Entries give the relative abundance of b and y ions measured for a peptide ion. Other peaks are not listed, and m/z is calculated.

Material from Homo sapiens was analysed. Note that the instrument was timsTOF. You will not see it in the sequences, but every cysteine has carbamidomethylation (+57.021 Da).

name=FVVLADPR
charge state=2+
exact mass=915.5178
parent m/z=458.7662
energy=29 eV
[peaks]
(247.14,179) [b2]
(272.17,999) [y2]
(346.21,322) [b3]
(387.20,150) [y3]
(458.24,241) [y4]
(571.32,708) [y5]
(645.36,195) [b6]
(670.39,478) [y6]
(769.46,272) [y7]

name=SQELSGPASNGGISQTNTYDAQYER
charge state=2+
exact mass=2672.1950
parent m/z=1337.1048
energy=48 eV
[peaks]
(467.22,451) [y3]
(666.32,999) [y5]
(781.35,463) [y6]
(1085.49,487) [b12]
(1159.50,548) [y9]

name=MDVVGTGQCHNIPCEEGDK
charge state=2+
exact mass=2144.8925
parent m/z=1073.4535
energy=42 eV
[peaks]
(346.14,999) [b3]
(448.20,504) [y4]
(834.33,640) [y7]
(948.39,601) [b9]
(1061.46,844) [y9]
(1312.58,834) [b12]

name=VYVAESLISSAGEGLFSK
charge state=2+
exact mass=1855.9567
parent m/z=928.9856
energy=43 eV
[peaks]
(234.14,466) [y2]
(263.14,363) [b2]
(362.21,413) [b3]
(381.21,323) [y3]
(433.24,343) [b4]
(494.30,103) [y4]
(551.32,153) [y5]
(562.29,426) [b5]
(649.32,430) [b6]
(680.36,220) [y6]
(737.38,493) [y7]
(762.40,146) [b7]
(808.42,373) [y8]
(875.49,406) [b8]
(895.45,333) [y9]
(962.52,360) [b9]
(982.48,999) [y10]
(1049.55,326) [b10]
(1095.57,343) [y11]
(1120.59,290) [b11]
(1208.65,223) [y12]
(1295.68,236) [y13]
(1306.65,153) [b13]
(1424.73,113) [y14]
(1476.76,220) [b15]
(1495.76,193) [y15]
(1594.83,123) [y16]

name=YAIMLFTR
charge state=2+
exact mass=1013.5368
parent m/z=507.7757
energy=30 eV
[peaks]
(235.11,322) [b2]
(348.19,85) [b3]
(423.24,488) [y3]
(536.32,437) [y4]
(592.32,155) [b5]
(667.36,999) [y5]
(780.44,979) [y6]
(851.48,309) [y7]

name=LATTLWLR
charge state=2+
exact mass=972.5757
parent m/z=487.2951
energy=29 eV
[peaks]
(286.18,120) [b3]
(288.20,319) [y2]
(387.22,299) [b4]
(474.28,440) [y3]
(587.37,999) [y4]
(688.41,273) [y5]
(789.46,718) [y6]
(799.47,89) [b7]
(860.50,294) [y7]

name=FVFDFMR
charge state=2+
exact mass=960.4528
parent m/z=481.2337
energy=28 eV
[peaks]
(306.16,450) [y2]
(453.23,606) [y3]
(568.25,649) [y4]
(715.32,999) [y5]
(814.39,514) [y6]

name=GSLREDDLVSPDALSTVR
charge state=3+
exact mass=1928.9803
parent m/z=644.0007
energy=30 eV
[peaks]
(429.74,632) [y8^2]
(443.72,745) [b8^2]
(462.27,615) [y4]
(473.25,993) [y9^2]
(522.79,401) [y10^2]
(536.77,999) [b10^2]
(575.35,203) [y5]
(646.39,339) [y6]
(678.33,124) [b13^2]
(734.87,660) [b14^2]
(761.42,305) [y7]
(773.34,390) [b7]
(778.38,457) [b15^2]
(858.47,621) [y8]
(886.43,762) [b8]
(945.50,271) [y9]
(985.49,519) [b9]
(1044.57,288) [y10]
(1072.53,378) [b10]
(1387.71,186) [y13]

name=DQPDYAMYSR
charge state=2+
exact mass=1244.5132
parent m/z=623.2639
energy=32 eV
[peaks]
(244.09,184) [b2]
(262.15,205) [y2]
(425.21,107) [y3]
(556.25,414) [y4]
(627.29,371) [y5]
(690.27,129) [b6]
(790.36,306) [y6]
(821.31,199) [b7]
(905.38,352) [y7]
(1002.43,999) [y8]